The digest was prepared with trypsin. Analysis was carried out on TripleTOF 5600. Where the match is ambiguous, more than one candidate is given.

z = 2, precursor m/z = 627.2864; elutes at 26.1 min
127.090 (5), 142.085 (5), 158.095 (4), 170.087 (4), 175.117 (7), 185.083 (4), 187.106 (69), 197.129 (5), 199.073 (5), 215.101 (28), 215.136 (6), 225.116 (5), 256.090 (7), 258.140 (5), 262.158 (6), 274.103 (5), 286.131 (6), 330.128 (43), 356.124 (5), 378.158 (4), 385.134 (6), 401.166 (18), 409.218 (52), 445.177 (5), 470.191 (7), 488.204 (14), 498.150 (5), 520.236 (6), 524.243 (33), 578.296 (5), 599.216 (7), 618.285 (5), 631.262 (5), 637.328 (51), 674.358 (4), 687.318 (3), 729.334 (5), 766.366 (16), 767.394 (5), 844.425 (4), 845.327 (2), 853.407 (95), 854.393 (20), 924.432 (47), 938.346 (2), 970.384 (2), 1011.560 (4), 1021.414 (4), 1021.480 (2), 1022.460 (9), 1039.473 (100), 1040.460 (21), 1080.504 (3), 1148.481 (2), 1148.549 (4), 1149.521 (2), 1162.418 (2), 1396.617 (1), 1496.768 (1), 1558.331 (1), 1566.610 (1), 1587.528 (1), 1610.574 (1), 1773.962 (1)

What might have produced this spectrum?
DVDASELDFSR (prob. 0.99)

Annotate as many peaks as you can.
ion	m/z
y9	1039.473
y7	853.407
a2	187.106
y3	409.218
y5	637.328
y8	924.432
b3	330.128
y4	524.243
b2	215.101
b4	401.166
y6	766.366
b5	488.204
y9-NH3	1022.460
int. DAS-H2O	256.090
y1	175.117
b5-H2O	470.191
y9++	520.236
precursor-H2O++	618.285
int. DAS	274.103
y1-NH3	158.095